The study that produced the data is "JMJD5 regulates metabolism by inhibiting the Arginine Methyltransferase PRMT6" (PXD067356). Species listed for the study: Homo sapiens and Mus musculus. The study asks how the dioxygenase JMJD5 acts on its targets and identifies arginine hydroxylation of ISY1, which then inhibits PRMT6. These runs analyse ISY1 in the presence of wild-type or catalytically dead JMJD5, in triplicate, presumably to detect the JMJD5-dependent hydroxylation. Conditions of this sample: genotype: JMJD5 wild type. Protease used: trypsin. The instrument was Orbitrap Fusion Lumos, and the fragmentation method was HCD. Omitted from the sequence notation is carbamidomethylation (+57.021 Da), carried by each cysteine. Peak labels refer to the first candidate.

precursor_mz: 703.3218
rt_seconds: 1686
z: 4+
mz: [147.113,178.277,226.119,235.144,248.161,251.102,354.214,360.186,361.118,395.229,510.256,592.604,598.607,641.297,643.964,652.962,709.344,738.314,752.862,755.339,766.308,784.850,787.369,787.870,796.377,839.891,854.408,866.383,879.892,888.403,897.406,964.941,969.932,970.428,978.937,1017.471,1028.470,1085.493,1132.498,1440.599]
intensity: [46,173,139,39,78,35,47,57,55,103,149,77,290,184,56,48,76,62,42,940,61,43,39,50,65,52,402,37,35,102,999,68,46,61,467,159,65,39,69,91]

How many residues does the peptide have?
Its length is 24 residues.

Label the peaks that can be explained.
147.113 → y1
248.161 → y2
395.229 → y3
510.256 → y4
641.297 → y5
755.339 → y6
854.408 → y7
1017.471 → y8
1132.498 → y9
226.119 → b2
354.214 → b3
709.344 → b12^2
752.862 → b13^2
796.377 → b14^2
839.891 → b15^2
897.406 → b16^2
598.607 → b16^3
978.937 → b17^2
652.962 → b17^3
1028.470 → b18^2
1085.493 → b19^2
738.314 → y6-17
787.369 → b14-18^2
787.870 → b14-17^2
888.403 → b16-18^2
969.932 → b17-18^2
970.428 → b17-17^2
361.118 → NMD internal

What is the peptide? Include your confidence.
PQKPTHEQREADSSSDYVNMDFTK 0.99

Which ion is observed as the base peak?
m/z: 897.406 | Ion: b16^2 | Description: the first 16 residues (PQKPTHEQREADSSSD), charge 2+

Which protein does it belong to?
Insulin receptor substrate 4 (IRS4, O14654, Homo sapiens), residues 905 to 928.